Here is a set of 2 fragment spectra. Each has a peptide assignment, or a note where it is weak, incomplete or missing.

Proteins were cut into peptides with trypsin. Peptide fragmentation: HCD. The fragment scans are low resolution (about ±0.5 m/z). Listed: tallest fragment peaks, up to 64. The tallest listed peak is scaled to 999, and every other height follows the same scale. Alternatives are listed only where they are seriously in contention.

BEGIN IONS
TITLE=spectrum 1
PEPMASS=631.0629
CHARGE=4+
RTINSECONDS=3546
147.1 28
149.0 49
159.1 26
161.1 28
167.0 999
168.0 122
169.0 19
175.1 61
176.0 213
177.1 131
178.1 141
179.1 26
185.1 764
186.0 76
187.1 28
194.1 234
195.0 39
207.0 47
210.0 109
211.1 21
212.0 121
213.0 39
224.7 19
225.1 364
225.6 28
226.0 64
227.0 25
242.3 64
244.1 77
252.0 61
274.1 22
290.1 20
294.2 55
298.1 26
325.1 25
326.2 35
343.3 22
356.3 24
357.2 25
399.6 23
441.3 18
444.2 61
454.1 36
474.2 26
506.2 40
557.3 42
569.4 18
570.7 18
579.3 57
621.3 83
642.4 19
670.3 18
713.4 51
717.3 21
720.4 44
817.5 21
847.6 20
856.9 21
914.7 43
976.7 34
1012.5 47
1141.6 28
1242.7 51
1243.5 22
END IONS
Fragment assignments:
* 175.1 = y(1)
* 210.0 = y(3) 2+
* 506.2 = y(4)
* 621.3 = y(5)
* 720.4 = y(6)
* 1012.5 = y(8)
* 1141.6 = y(9)
* 1242.7 = y(10)
* 642.4 = b(5)
* 713.4 = b(6)
* 357.2 = b(6) 2+
* 242.3 = a(2)
* 1243.5 = y(10) isotope
Best match: [Carbamidomethyl]-VLKEDALPDLKTEYEVDSEDR, 35%; alternatively VLKED[Carbamidomethyl]ALPDLKTEYEVDSEDR, 15%; alternatively VLKE[Carbamidomethyl]DALPDLKTEYEVDSEDR, 15%; alternatively VLK[Carbamidomethyl]EDALPDLKTEYEVDSEDR, 10%; alternatively other, 25%

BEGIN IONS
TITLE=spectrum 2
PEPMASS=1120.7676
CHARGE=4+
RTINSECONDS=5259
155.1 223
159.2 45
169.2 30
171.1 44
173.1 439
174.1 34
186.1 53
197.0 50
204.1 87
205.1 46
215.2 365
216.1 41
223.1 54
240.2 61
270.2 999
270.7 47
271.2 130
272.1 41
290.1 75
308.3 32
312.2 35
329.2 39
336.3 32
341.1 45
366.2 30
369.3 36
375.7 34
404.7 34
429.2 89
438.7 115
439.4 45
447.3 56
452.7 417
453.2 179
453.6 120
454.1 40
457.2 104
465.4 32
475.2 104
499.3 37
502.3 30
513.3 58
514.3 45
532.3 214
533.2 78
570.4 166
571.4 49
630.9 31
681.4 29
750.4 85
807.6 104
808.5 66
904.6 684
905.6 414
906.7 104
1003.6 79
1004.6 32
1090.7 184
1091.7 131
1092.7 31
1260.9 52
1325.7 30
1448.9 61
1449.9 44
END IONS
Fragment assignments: none made
Best match: unidentified